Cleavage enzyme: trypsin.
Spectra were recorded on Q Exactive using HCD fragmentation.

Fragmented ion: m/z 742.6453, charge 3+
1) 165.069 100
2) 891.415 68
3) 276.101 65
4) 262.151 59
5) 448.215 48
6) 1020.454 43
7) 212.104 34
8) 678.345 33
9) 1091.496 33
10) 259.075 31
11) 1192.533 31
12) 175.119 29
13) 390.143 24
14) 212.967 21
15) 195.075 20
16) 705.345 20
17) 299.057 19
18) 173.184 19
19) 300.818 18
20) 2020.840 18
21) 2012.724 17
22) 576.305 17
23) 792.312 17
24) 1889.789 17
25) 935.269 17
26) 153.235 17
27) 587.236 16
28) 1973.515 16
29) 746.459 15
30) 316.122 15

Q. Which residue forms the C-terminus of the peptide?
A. Arginine, symbol R.

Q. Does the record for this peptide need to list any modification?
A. Yes, record oxidation on M1.

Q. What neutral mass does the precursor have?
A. Subtract 1.00728 from the m/z and multiply the result by 3: 2224.914 Da.

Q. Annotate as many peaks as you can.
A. 175.119 [y1 +R], 262.151 [y2 +S], 448.215 [y4 +GE], 576.305 [y5 +K], 705.345 [y6 +E], 891.415 [y8 +GE], 1020.454 [y9 +E], 1091.496 [y10 +A], 1192.533 [y11 +T], 276.101 [b2 +M(+15.99)Q], 390.143 [b3 +N], 212.104 [b2-64], 259.075 [b2-17]

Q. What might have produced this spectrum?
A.
  M(+15.99)QNNSAENETAEGEEKGESR (99%)